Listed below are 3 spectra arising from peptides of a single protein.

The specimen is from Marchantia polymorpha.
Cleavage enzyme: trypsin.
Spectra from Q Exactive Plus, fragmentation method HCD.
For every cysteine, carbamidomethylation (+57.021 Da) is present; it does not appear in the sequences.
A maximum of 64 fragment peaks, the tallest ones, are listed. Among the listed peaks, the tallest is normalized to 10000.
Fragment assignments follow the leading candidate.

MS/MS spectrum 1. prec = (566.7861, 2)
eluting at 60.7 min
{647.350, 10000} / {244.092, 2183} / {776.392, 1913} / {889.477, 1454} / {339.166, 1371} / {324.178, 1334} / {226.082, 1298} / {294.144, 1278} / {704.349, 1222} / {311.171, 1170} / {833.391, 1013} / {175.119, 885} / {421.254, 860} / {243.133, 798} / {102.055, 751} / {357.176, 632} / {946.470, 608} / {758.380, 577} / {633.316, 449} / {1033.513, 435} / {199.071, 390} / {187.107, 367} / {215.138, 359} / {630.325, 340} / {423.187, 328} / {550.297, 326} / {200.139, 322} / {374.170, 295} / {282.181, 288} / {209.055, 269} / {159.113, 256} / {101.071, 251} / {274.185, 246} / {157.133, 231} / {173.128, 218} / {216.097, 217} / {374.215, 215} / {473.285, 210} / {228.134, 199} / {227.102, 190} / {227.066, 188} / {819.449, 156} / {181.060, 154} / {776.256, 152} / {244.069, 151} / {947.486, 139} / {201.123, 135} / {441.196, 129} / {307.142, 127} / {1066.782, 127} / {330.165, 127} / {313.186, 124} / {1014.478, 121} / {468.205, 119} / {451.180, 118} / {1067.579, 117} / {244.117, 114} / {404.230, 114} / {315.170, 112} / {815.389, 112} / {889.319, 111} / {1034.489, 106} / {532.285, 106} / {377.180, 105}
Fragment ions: {"y1 +R": 175.119, "y2 +V": 274.185, "y3 +F": 421.254, "y4 +E": 550.297, "y5 +P": 647.350, "y5++": 324.178, "y6 +E": 776.392, "y7 +L": 889.477, "b2 +EN": 244.092, "b3 +L": 357.176, "y3-NH3": 404.230, "y4-H2O": 532.285, "y5-NH3": 630.325, "y5-H2O++": 315.170, "y6-H2O": 758.380, "b2-H2O": 226.082, "b2-NH3": 227.066, "b3-H2O": 339.166, "b4-H2O": 468.205, "a1": 102.055, "a2": 216.097, "int. NL-CO": 200.139, "int. LE-CO": 215.138, "int. EP": 227.102, "int. NL": 228.134, "int. LE": 243.133, "int. PEF": 374.170}
Suggested sequence: ENLEPEFVR, probability 0.99
Apparently also in the isolation window: VSLEACVQAR [z=2] - b2 187.107, y3 374.215, y4 473.285, y5 633.316, y6 704.349, y7 833.391, y8 946.470, y9 1033.513

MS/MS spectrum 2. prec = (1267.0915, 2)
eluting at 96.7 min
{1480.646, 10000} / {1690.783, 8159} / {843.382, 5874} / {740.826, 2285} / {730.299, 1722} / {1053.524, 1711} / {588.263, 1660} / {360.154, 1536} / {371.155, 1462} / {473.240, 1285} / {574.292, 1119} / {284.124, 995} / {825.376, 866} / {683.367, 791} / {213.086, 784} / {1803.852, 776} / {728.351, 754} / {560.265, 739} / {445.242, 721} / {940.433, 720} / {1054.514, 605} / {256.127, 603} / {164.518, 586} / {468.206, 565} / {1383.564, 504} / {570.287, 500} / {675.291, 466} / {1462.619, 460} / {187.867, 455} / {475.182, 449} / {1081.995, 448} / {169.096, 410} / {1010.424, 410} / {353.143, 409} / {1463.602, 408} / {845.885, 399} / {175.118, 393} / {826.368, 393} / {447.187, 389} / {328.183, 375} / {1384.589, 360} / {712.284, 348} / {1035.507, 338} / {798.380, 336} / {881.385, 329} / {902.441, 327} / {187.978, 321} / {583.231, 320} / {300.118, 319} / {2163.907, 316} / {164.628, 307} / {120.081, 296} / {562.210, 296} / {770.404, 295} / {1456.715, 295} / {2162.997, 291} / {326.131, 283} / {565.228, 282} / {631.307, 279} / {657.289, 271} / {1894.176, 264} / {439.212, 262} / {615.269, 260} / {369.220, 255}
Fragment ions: {"y1 +R": 175.118, "y5": 574.292, "y7 +CF": 881.385, "y8 +E": 1010.424, "y12": 1480.646, "y12++": 740.826, "y14 +PI": 1690.783, "y14++": 845.885, "y15 +L": 1803.852, "y15++": 902.441, "y18 +PDF": 2162.997, "y18++": 1081.995, "b2 +DP": 213.086, "b3 +A": 284.124, "b4 +S": 371.155, "b5 +P": 468.206, "b6 +D": 583.231, "b7 +F": 730.299, "b8 +L": 843.382, "b9 +P": 940.433, "b10 +I": 1053.524, "y12-H2O": 1462.619, "y12-NH3": 1463.602, "b4-H2O": 353.143, "b6-H2O": 565.228, "b7-H2O": 712.284, "b8-H2O": 825.376, "b10-H2O": 1035.507, "a3": 256.127, "int. PA": 169.096, "int. SPD": 300.118, "int. PDF": 360.154, "int. SPDF": 447.187, "int. PDFL": 473.240, "int. PDFLP": 570.287, "int. PASPDF": 615.269, "Imm-F": 120.081}
Suggested sequence: DPASPDFLPIPPFEECFPNSTR, probability 0.98

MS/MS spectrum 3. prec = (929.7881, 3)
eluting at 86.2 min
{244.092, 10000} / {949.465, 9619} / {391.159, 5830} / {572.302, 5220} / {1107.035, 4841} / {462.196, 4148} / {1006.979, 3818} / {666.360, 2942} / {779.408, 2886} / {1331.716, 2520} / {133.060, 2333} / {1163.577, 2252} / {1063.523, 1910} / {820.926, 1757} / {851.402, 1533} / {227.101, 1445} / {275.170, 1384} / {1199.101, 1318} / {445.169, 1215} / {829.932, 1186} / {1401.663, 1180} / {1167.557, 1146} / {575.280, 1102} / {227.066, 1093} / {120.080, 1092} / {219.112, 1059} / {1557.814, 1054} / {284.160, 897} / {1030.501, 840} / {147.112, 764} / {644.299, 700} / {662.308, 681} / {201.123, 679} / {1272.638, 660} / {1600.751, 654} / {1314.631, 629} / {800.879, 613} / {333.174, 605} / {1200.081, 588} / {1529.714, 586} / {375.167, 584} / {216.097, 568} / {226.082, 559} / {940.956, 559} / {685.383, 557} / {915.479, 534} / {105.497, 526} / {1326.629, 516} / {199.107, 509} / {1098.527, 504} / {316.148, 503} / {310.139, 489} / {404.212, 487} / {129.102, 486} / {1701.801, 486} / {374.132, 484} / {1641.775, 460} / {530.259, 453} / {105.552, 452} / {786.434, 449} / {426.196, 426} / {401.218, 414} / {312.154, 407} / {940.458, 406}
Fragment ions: {"y1 +K": 147.112, "y3 +GA": 275.170, "y4 +E": 404.212, "y6 +PA": 572.302, "y7 +L": 685.383, "y8 +T": 786.434, "y9 +E": 915.479, "y10 +D": 1030.501, "y11 +H": 1167.557, "y12 +F": 1314.631, "y13 +S": 1401.663, "y14 +Q": 1529.714, "y15 +A": 1600.751, "y15++": 800.879, "y16 +T": 1701.801, "y16++": 851.402, "y18++ +PV": 949.465, "y19++ +D": 1006.979, "y20++ +L": 1063.523, "y21++ +S": 1107.035, "y22++ +L": 1163.577, "y23++ +A": 1199.101, "y24++ +F": 1272.638, "b2 +DQ": 244.092, "b3 +F": 391.159, "b4 +A": 462.196, "b5 +L": 575.280, "b6 +S": 662.308, "y1-H2O": 129.102, "y2-NH3": 201.123, "y18-H2O++": 940.458, "y18-NH3++": 940.956, "y21-NH3++": 1098.527, "b2-H2O": 226.082, "b2-NH3": 227.066, "b3-NH3": 374.132, "b4-NH3": 445.169, "b6-H2O": 644.299, "a2": 216.097, "int. FA": 219.112, "int. DPV": 312.154, "int. SLD": 316.148, "int. PAEGA": 426.196, "Imm-F": 120.080}
Suggested sequence: DQFALSLDPVTAQSFHDETLPAEGAK, probability 0.99

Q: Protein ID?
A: ThiC-associated domain-containing protein (AXG93_1278s1140, A0A176WS42).

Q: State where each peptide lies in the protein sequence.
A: DPASPDFLPIPPFEECFPNSTR (77-98), ENLEPEFVR (186-194), DQFALSLDPVTAQSFHDETLPAEGAK (541-566).

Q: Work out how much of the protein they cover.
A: 57/651 residues (9%).